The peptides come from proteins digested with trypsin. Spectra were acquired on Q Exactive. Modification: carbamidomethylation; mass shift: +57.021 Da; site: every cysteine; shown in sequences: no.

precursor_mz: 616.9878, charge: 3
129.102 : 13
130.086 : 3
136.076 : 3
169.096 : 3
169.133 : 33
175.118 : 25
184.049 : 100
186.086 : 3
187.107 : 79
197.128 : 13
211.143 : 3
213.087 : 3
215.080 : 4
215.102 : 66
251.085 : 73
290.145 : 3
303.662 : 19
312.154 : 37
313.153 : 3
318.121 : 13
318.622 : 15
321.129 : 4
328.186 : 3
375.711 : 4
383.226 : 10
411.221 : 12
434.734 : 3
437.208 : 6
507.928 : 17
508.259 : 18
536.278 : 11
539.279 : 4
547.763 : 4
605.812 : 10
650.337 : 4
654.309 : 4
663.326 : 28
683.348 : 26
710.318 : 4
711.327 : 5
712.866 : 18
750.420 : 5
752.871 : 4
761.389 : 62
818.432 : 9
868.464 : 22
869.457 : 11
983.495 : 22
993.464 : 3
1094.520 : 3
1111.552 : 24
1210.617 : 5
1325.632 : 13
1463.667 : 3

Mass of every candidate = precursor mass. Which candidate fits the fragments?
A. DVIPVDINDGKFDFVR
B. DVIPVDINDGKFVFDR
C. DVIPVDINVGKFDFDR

DVIPVDINDGKFVFDR, choice B.

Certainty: secure, 99%
Identified fragments:
- int(PV-CO), 169.133
- y1, 175.118
- a2, 187.107
- int(PV), 197.128
- int(IP), 211.143
- b2, 215.102
- y2, 290.145
- int(PVD), 312.154
- b3, 328.186
- y7²⁺, 434.734
- y3, 437.208
- y13³⁺, 507.928
- y13³⁺ M+1, 508.259
- y4, 536.278
- int(PVDIN), 539.279
- y10²⁺, 605.812
- int(PVDIND), 654.309
- y11²⁺, 663.326
- y5, 683.348
- y12²⁺, 712.866
- y13-NH3²⁺, 752.871
- y13²⁺, 761.389
- y7, 868.464
- y8, 983.495
- y10, 1210.617
- y11, 1325.632